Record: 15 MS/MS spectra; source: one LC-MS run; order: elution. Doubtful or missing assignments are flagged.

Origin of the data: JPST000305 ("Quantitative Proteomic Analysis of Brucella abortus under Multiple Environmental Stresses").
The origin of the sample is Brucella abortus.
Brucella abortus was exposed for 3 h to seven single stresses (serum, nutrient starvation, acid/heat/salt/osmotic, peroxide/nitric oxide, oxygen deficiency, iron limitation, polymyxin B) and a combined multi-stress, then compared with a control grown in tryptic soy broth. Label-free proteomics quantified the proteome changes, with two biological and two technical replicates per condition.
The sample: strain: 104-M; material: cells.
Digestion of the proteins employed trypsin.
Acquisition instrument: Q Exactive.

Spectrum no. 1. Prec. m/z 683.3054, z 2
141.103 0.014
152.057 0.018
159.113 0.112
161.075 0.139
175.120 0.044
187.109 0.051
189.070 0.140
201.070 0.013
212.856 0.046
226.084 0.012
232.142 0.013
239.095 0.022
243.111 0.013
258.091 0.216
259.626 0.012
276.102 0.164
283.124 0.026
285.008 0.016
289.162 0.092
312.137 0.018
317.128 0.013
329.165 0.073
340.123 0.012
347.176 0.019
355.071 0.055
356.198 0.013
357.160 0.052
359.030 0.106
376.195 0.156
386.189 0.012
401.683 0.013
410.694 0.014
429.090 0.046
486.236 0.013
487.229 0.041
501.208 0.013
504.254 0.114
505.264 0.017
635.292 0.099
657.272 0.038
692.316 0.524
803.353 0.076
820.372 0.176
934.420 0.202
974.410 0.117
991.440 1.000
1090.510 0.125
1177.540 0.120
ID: GMSVGNQGMQSGGR (99%)
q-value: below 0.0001
Ions assigned: 159.113 (int SV-CO) | 161.075 (a(2)) | 175.120 (y(1)) | 187.109 (int SV) | 189.070 (b(2)) | 232.142 (y(2)) | 243.111 (int NQ) | 258.091 (b(3)-H2O) | 276.102 (b(3)) | 289.162 (y(3)) | 317.128 (int QGM) | 357.160 (b(4)-H2O) | 376.195 (y(4)) | 401.683 (y(8)-H2O 2+) | 410.694 (y(8) 2+) | 487.229 (y(5)-NH3) | 504.254 (y(5)) | 635.292 (y(6)) | 657.272 (b(7)-NH3) | 692.316 (y(7)) | 803.353 (y(8)-NH3) | 820.372 (y(8)) | 934.420 (y(9)) | 974.410 (y(10)-NH3) | 991.440 (y(10)) | 1090.510 (y(11)) | 1177.540 (y(12))

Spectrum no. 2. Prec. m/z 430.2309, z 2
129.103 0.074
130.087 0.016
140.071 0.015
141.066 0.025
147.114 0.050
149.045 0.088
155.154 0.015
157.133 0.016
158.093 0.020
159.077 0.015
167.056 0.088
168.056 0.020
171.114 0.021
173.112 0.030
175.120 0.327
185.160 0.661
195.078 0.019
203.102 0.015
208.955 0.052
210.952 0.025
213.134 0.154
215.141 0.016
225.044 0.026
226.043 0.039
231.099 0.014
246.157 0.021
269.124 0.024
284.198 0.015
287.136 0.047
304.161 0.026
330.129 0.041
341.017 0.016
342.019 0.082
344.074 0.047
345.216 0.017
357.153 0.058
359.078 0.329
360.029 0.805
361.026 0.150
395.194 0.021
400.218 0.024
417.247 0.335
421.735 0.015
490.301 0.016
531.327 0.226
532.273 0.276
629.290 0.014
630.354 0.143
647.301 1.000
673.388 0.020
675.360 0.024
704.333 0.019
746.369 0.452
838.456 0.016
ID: IVDDLER (99%)
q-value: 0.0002
Ions assigned: 158.093 (y(1)-NH3) | 175.120 (y(1)) | 287.136 (y(2)-NH3) | 304.161 (y(2)) | 330.129 (int VDD) | 400.218 (y(3)-NH3) | 417.247 (y(3)) | 532.273 (y(4)) | 629.290 (y(5)-H2O) | 647.301 (y(5)) | 746.369 (y(6))

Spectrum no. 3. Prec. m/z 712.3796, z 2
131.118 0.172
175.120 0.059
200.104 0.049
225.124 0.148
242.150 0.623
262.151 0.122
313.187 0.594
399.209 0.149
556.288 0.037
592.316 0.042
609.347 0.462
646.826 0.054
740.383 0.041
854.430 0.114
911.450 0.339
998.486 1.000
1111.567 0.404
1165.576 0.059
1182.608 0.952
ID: IQALSGNMPIHSR (99%)
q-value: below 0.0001
Ions assigned: 175.120 (y(1)) | 200.104 (int QA) | 225.124 (b(2)-NH3) | 242.150 (b(2)) | 262.151 (y(2)) | 313.187 (b(3)) | 399.209 (y(3)) | 556.288 (y(10) 2+) | 592.316 (y(5)-NH3) | 609.347 (y(5)) | 646.826 (y(12)-H2O 2+) | 740.383 (y(6)) | 854.430 (y(7)) | 911.450 (y(8)) | 998.486 (y(9)) | 1111.567 (y(10)) | 1165.576 (y(11)-NH3) | 1182.608 (y(11))

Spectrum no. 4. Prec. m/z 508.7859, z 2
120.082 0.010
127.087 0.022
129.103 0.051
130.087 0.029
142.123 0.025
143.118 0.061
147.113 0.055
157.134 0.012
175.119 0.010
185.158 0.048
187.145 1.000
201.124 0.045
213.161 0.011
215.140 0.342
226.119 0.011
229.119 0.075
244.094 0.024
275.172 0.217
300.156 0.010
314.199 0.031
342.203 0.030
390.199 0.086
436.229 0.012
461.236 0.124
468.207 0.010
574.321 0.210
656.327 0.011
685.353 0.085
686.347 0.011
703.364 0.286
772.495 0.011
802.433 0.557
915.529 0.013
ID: TLVELADGAK (99%)
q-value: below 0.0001
Ions assigned: 129.103 (y(1)-H2O) | 130.087 (y(1)-NH3) | 147.113 (y(1)) | 187.145 (a(2)) | 201.124 (y(2)-NH3) | 213.161 (int LV) | 215.140 (b(2)) | 229.119 (int VE) | 244.094 (int ADG) | 275.172 (y(3)) | 300.156 (int LAD) | 342.203 (int LVE) | 390.199 (y(4)) | 461.236 (y(5)) | 574.321 (y(6)) | 685.353 (y(7)-H2O) | 703.364 (y(7)) | 802.433 (y(8))

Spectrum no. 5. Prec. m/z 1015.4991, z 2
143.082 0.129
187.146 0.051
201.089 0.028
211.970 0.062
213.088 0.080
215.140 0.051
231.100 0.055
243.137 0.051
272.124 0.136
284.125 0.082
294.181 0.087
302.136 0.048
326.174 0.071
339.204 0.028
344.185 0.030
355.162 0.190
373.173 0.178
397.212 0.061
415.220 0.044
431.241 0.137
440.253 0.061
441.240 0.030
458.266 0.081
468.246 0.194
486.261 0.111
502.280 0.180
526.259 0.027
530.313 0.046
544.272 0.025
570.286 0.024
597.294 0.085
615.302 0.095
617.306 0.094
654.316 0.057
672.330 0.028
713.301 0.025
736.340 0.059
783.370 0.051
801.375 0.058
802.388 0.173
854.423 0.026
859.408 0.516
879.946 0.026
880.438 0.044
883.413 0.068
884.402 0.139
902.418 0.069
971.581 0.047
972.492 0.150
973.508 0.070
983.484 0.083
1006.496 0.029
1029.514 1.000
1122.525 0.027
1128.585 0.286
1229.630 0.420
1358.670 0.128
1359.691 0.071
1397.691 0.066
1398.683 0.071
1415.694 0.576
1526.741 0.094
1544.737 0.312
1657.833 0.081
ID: AAETLEGETVGLGGQDAHFK (99%)
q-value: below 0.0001
Ions assigned: 143.082 (b(2)) | 187.146 (int TL-CO) | 201.089 (int AE) | 213.088 (int ET-H2O) | 215.140 (int TL) | 231.100 (int ET) | 243.137 (int LE) | 272.124 (b(3)) | 284.125 (int AET-H2O) | 294.181 (y(2)) | 302.136 (int AET) | 326.174 (int ETL-H2O) | 344.185 (int ETL) | 355.162 (b(4)-H2O) | 373.173 (b(4)) | 415.220 (int AETL) | 431.241 (y(3)) | 458.266 (a(5)) | 468.246 (b(5)-H2O) | 486.261 (b(5)) | 502.280 (y(4)) | 597.294 (b(6)-H2O) | 615.302 (b(6)) | 617.306 (y(5)) | 654.316 (b(7)-H2O) | 672.330 (b(7)) | 802.388 (y(7)) | 859.408 (y(8)) | 879.946 (y(17) 2+) | 884.402 (b(9)-H2O) | 902.418 (b(9)) | 972.492 (y(9)) | 1006.496 (p-H2O 2+) | 1029.514 (y(10)) | 1128.585 (y(11)) | 1229.630 (y(12)) | 1358.670 (y(13)) | 1397.691 (y(14)-H2O) | 1398.683 (y(14)-NH3) | 1415.694 (y(14)) | 1526.741 (y(15)-H2O) | 1544.737 (y(15)) | 1657.833 (y(16))

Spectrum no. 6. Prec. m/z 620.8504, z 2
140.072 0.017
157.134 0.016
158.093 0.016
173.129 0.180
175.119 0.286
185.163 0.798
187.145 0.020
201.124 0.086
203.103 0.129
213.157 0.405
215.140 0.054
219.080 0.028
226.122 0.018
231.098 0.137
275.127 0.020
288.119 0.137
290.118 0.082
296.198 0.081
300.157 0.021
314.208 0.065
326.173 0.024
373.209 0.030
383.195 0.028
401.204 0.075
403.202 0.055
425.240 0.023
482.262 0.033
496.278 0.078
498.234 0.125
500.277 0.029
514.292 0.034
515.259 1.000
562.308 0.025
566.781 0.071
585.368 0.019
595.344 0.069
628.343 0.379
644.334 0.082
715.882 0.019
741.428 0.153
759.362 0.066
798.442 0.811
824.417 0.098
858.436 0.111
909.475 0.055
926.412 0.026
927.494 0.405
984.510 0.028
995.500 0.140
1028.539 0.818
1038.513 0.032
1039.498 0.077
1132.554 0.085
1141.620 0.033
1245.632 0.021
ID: VLTEGLLPQDR (99%)
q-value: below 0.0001
Ions assigned: 158.093 (y(1)-NH3) | 175.119 (y(1)) | 185.163 (a(2)) | 187.145 (int LT-CO) | 203.103 (int TE-CO) | 213.157 (b(2)) | 215.140 (int LT) | 231.098 (int TE) | 288.119 (int TEG) | 296.198 (b(3)-H2O) | 300.157 (int EGL) | 314.208 (b(3)) | 401.204 (int LTEG) | 425.240 (b(4)-H2O) | 482.262 (b(5)-H2O) | 498.234 (y(4)-NH3) | 500.277 (b(5)) | 515.259 (y(4)) | 562.308 (y(10)-H2O 2+) | 595.344 (b(6)-H2O) | 628.343 (y(5)) | 741.428 (y(6)) | 798.442 (y(7)) | 909.475 (y(8)-H2O) | 927.494 (y(8)) | 1028.539 (y(9)) | 1141.620 (y(10))

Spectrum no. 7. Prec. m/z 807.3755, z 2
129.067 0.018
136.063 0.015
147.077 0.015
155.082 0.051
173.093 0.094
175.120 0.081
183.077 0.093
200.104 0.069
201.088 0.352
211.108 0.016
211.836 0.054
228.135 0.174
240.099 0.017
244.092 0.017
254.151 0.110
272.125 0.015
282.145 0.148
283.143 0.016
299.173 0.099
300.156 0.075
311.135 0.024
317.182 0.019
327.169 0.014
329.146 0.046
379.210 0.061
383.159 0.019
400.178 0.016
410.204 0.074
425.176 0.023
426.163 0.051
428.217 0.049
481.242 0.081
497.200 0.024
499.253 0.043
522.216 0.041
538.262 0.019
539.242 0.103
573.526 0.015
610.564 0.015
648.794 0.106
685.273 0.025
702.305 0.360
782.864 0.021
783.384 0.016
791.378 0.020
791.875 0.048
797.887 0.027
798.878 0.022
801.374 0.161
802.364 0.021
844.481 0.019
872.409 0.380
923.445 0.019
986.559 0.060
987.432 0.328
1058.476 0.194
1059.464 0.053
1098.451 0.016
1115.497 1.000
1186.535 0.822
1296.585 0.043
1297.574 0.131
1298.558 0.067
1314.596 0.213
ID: EAVQAGADAVYC[+57.0215]GFR (99%)
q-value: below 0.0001
Ions assigned: 129.067 (int AG) | 173.093 (a(2)) | 175.120 (y(1)) | 183.077 (b(2)-H2O) | 200.104 (int QA) | 201.088 (b(2)) | 228.135 (int VQ) | 244.092 (int GAD) | 282.145 (b(3)-H2O) | 299.173 (int AVQ) | 300.156 (b(3)) | 379.210 (y(3)) | 410.204 (b(4)-H2O) | 428.217 (b(4)) | 481.242 (b(5)-H2O) | 499.253 (b(5)) | 522.216 (y(4)-NH3) | 538.262 (b(6)-H2O) | 539.242 (y(4)) | 648.794 (y(12)-H2O 2+) | 685.273 (y(5)-NH3) | 702.305 (y(5)) | 801.374 (y(6)) | 872.409 (y(7)) | 987.432 (y(8)) | 1058.476 (y(9)) | 1115.497 (y(10)) | 1186.535 (y(11)) | 1296.585 (y(12)-H2O) | 1297.574 (y(12)-NH3) | 1314.596 (y(12))

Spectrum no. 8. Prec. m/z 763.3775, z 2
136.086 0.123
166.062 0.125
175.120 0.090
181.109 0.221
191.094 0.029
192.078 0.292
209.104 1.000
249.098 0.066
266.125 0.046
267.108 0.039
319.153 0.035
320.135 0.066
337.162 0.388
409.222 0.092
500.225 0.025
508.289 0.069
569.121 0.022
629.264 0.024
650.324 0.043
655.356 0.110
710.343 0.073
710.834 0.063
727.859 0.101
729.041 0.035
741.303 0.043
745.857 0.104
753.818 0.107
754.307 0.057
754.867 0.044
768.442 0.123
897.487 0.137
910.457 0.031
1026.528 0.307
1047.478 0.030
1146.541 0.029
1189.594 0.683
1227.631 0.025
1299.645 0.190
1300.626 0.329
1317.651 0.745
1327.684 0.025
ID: AHQYEELFVAYR (99%)
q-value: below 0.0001
Ions assigned: 175.120 (y(1)) | 181.109 (a(2)) | 191.094 (b(2)-H2O) | 209.104 (b(2)) | 266.125 (int HQ) | 319.153 (b(3)-H2O) | 320.135 (b(3)-NH3) | 337.162 (b(3)) | 409.222 (y(3)) | 500.225 (b(4)) | 508.289 (y(4)) | 629.264 (b(5)) | 650.324 (y(10)-H2O 2+) | 655.356 (y(5)) | 727.859 (y(11) 2+) | 754.867 (p-NH3 2+) | 768.442 (y(6)) | 897.487 (y(7)) | 1026.528 (y(8)) | 1189.594 (y(9)) | 1299.645 (y(10)-H2O) | 1300.626 (y(10)-NH3) | 1317.651 (y(10))

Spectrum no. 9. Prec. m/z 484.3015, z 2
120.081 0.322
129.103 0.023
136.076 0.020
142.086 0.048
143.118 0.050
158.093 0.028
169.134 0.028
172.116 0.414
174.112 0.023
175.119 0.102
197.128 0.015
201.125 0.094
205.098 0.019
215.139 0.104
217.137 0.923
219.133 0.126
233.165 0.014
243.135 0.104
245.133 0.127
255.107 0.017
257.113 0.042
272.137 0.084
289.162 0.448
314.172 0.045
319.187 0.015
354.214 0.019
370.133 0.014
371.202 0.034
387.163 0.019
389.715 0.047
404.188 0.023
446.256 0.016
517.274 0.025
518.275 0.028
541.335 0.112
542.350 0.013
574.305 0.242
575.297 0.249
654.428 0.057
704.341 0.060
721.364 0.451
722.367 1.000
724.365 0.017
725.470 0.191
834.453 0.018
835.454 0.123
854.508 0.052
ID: LEALGLPVR (90%)
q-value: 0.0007
Ions assigned: 158.093 (y(1)-NH3) | 175.119 (y(1)) | 215.139 (a(2)) | 243.135 (b(2)) | 314.172 (b(3)) | 354.214 (y(3)-NH3) | 654.428 (y(6)) | 725.470 (y(7)) | 854.508 (y(8))
Likely interfering peptide: MIFGLDNR (2+), giving 245.133 (b(2)) | 289.162 (y(2)) | 404.188 (y(3)) | 517.274 (y(4)) | 721.364 (y(6)) | 834.453 (y(7))

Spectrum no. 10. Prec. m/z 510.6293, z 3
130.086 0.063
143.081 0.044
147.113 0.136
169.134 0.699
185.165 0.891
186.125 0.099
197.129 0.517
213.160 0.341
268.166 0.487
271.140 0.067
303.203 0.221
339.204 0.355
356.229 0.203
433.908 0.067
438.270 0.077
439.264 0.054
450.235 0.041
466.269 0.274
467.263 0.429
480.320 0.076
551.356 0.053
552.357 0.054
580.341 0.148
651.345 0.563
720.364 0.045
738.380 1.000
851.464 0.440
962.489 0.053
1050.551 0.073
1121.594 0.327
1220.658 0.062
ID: VLPVAAQLSGQYGVK (99%)
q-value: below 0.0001
Ions assigned: 130.086 (y(1)-NH3) | 143.081 (int AA) | 147.113 (y(1)) | 169.134 (int PV-CO) | 185.165 (a(2)) | 197.129 (int PV) | 213.160 (b(2)) | 268.166 (int PVA) | 271.140 (int AAQ) | 303.203 (y(3)) | 339.204 (int PVAA) | 466.269 (y(4)) | 467.263 (int PVAAQ) | 480.320 (b(5)) | 551.356 (b(6)) | 651.345 (y(6)) | 720.364 (y(7)-H2O) | 738.380 (y(7)) | 851.464 (y(8)) | 962.489 (y(9)-NH3) | 1050.551 (y(10)) | 1121.594 (y(11)) | 1220.658 (y(12))

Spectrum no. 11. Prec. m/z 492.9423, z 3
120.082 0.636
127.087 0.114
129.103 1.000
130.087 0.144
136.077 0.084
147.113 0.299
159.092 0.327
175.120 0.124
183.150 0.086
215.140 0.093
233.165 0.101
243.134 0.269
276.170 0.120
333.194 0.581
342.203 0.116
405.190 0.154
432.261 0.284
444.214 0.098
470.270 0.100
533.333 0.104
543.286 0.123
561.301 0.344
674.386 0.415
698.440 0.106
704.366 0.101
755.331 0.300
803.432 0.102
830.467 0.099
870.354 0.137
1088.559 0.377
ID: IFKEEGVLEVWK (99%)
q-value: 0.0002
Ions assigned: 120.082 (immonium F) | 129.103 (y(1)-H2O) | 130.087 (y(1)-NH3) | 147.113 (y(1)) | 159.092 (immonium W) | 215.140 (int LE-CO) | 233.165 (a(2)) | 243.134 (int LE) | 276.170 (int FK) | 333.194 (y(2)) | 342.203 (int VLE) | 432.261 (y(3)) | 543.286 (y(4)-H2O) | 561.301 (y(4)) | 674.386 (y(5)) | 704.366 (b(6)) | 803.432 (b(7)) | 830.467 (y(7)) | 1088.559 (y(9))

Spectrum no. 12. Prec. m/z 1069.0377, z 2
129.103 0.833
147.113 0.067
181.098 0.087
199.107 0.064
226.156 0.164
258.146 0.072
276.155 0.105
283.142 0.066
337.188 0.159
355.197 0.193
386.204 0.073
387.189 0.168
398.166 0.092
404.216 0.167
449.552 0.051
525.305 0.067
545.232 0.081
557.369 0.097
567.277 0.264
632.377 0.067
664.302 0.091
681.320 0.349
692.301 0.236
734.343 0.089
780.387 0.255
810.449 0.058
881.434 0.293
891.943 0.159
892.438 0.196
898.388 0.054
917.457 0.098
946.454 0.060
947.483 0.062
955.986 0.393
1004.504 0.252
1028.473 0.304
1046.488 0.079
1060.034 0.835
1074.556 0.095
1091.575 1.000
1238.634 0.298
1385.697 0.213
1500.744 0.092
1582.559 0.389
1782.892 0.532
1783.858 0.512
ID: EPKPGQDFFPLTVNYQEK (99%)
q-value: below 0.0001
Ions assigned: 129.103 (y(1)-H2O) | 147.113 (y(1)) | 199.107 (a(2)) | 226.156 (int PK) | 258.146 (y(2)-H2O) | 276.155 (y(2)) | 283.142 (int PGQ) | 337.188 (b(3)-H2O) | 355.197 (b(3)) | 386.204 (y(3)-H2O) | 387.189 (y(3)-NH3) | 398.166 (int PGQD) | 404.216 (y(3)) | 525.305 (int PLTVN) | 545.232 (int PGQDF) | 567.277 (y(4)) | 664.302 (y(5)-NH3) | 681.320 (y(5)) | 692.301 (int PGQDFF) | 734.343 (b(7)-H2O) | 780.387 (y(6)) | 881.434 (y(7)) | 891.943 (y(15) 2+) | 892.438 (y(15) 2+ isotope) | 947.483 (y(16)-NH3 2+) | 955.986 (y(16) 2+) | 1004.504 (y(17) 2+) | 1028.473 (b(9)-H2O) | 1046.488 (b(9)) | 1060.034 (p-H2O 2+) | 1074.556 (y(9)-NH3) | 1091.575 (y(9)) | 1238.634 (y(10)) | 1385.697 (y(11)) | 1500.744 (y(12)) | 1782.892 (y(15))

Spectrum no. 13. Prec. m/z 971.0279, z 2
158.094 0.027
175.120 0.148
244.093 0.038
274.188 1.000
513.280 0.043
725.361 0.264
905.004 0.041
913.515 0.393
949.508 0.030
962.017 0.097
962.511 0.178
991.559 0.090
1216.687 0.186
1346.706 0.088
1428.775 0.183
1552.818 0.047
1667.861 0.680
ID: DQLRPDATSLGLTIADVR (90%)
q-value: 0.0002
Ions assigned: 158.094 (y(1)-NH3) | 175.120 (y(1)) | 244.093 (b(2)) | 274.188 (y(2)) | 513.280 (b(4)) | 725.361 (b(6)) | 905.004 (y(17)-NH3 2+) | 913.515 (y(17) 2+) | 962.017 (p-H2O 2+) | 962.511 (p-NH3 2+) | 1216.687 (y(12)) | 1428.775 (y(14)) | 1667.861 (b(16))

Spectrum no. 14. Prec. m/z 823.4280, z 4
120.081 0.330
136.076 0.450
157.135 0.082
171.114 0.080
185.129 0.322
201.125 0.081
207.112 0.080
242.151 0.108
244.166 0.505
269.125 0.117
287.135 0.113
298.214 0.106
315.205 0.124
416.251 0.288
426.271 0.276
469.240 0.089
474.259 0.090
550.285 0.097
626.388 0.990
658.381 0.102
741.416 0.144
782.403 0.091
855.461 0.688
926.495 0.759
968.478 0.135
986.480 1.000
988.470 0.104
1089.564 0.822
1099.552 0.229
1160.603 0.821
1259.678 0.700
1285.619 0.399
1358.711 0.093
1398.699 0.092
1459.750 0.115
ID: IALQGTESEGIADLFTGQTVVAYANDPITAPK (99%)
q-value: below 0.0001
Ions assigned: 120.081 (immonium F) | 136.076 (immonium Y) | 157.135 (a(2)) | 171.114 (int GI) | 185.129 (b(2)) | 201.125 (int TV) | 242.151 (int LQ) | 244.166 (y(2)) | 269.125 (int QGT-H2O) | 287.135 (int QGT) | 298.214 (b(3)) | 315.205 (y(3)) | 416.251 (y(4)) | 426.271 (b(4)) | 626.388 (y(6)) | 741.416 (y(7)) | 782.403 (b(8)-H2O) | 855.461 (y(8)) | 926.495 (y(9)) | 968.478 (b(10)-H2O) | 986.480 (b(10)) | 1089.564 (y(10)) | 1099.552 (b(11)) | 1160.603 (y(11)) | 1259.678 (y(12)) | 1285.619 (b(13)) | 1358.711 (y(13)) | 1398.699 (b(14)) | 1459.750 (y(14))

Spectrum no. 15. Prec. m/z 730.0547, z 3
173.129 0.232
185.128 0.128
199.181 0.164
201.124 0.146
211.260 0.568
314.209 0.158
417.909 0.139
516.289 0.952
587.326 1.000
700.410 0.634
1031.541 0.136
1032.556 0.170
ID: ALEAAGVVFMAEGELIAGGAGVR (60%)
Ions assigned: 185.128 (b(2)) | 516.289 (y(6)) | 587.326 (y(7)) | 700.410 (y(8))